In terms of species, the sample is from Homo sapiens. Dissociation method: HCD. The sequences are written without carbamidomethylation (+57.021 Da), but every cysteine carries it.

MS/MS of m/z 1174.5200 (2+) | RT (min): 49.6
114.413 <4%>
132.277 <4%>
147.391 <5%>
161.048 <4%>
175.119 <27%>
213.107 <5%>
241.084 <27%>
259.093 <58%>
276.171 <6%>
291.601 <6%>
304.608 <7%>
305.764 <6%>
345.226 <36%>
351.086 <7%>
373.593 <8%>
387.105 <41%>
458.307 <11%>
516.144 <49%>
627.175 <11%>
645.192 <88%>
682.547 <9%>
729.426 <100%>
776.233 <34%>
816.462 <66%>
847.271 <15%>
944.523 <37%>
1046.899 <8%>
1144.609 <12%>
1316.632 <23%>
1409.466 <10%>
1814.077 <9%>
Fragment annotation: 175.12 y1, 345.23 y3, 458.31 y4, 729.43 y7, 816.46 y8, 944.52 y10, 1144.61 y12, 1316.63 y14, 259.09 b2, 241.08 b2-H2O
Plausible peptides:
  EEEEEMAALGDAEGASPSSLGLR, 90%
Formula: C95H154N26O41S | Error: -9.8 ppm | Cleavages seen: 9 of 22 | Protein: Dynein axonemal assembly factor 8 (DNAAF8, Q8IYS4) | Protein's organism: Homo sapiens | Precursor neutral mass: 2347.025 Da